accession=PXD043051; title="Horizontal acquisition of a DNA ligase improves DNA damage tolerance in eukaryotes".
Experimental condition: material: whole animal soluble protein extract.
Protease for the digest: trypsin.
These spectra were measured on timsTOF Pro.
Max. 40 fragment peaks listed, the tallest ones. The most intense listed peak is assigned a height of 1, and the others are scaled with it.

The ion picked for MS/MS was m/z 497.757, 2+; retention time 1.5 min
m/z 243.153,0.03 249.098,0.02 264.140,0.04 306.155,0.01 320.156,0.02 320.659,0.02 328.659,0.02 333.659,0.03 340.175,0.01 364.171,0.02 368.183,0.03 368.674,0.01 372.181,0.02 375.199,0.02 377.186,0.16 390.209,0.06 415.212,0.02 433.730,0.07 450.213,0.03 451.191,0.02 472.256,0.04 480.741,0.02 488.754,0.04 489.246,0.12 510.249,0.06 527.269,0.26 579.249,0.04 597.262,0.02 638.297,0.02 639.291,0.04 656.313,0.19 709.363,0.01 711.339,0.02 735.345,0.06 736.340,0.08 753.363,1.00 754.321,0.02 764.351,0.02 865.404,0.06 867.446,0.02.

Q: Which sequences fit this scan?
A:
  QLPEHSQR - 99%

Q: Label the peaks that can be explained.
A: 753.36 is y6 | 527.27 is y4 | 656.31 is y5 | 377.19 is y6^2 | 489.25 is parent-NH3^2 | 736.34 is y6-NH3 | 433.73 is y7^2 | 735.35 is y6-H2O | 390.21 is y3 | 510.25 is y4-NH3 | 264.14 is y4^2 | 579.25 is int. PEHSQ | 488.75 is parent-H2O^2 | 639.29 is y5-NH3 | 368.18 is y6-H2O^2 | 638.30 is y5-H2O | 328.66 is y5^2 | 451.19 is int. PEHS | 368.67 is y6-NH3^2

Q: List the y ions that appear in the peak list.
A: y3, y4, y5, y6 and y7.

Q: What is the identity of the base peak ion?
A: m/z: 753.363 | Ion: y6 | Description: the last 6 residues (PEHSQR), charge 1+

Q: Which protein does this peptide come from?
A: AAA+ ATPase domain-containing protein (EDS130_LOCUS31296, A0A815EEB3, Adineta ricciae), residues 1538 to 1545; the same sequence is also encoded elsewhere (other genes: 2).

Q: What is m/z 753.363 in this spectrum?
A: It is y6 at m/z 753.363: the last 6 residues (PEHSQR), charge 1+.